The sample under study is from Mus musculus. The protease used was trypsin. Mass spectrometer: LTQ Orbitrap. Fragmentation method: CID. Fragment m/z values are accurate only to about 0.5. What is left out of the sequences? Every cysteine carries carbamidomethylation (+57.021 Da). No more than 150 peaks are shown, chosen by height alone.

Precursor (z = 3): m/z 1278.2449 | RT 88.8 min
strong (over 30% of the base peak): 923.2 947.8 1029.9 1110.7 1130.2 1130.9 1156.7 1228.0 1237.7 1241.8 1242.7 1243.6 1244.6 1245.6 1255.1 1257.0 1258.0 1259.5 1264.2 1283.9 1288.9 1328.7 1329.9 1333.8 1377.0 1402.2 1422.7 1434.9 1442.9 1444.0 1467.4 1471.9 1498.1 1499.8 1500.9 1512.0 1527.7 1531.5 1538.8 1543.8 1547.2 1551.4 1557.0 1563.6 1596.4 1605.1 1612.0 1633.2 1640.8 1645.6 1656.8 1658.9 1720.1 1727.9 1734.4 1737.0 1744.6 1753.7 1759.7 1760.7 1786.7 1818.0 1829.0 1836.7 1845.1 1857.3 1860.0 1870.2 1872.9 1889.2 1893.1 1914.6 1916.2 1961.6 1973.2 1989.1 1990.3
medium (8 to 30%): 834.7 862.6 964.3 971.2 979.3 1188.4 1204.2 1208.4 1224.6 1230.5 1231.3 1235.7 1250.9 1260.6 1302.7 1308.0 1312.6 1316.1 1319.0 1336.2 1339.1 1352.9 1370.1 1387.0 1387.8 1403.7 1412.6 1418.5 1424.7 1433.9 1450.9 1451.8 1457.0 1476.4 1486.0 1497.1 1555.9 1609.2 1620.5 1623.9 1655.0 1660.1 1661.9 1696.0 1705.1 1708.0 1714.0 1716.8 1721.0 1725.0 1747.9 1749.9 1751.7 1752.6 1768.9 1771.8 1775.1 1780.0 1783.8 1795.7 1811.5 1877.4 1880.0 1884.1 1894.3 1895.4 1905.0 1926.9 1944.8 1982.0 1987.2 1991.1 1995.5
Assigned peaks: 834.7 y7, 947.8 y8 +L, 1110.7 y9 +Y, 1328.7 y11 +SM, 1457.0 y12 +Q, 1543.8 y13 +S, 1658.9 y14 +D, 1845.1 y16 +GQ(+0.98), 1130.9 y20++, 1527.7 y27++, 1563.6 y28++ +A, 1775.1 b16, 1989.1 b18 +TI, 1795.7 b32++, 1241.8 y10 or b11, 1434.9 y25++ or b26-H2O++, 1555.9 b14-H2O or b28-H2O++, 1329.9 y11 13C
Top hit: SIQYTDAGEYICTASNTIGQ(+0.98)DSQSMYLEVQYAPK
Conf.: 0.35
Runners-up: SIQ(+0.98)YTDAGEYICTASNTIGQDSQSMYLEVQYAPK (confidence 0.15); SIQYTDAGEYICTASN(+0.98)TIGQDSQSMYLEVQYAPK (confidence 0.10); SIQYTDAGEYICTASNTIGQDSQSMYLEVQ(+0.98)YAPK (confidence 0.10)
Localization is not certain.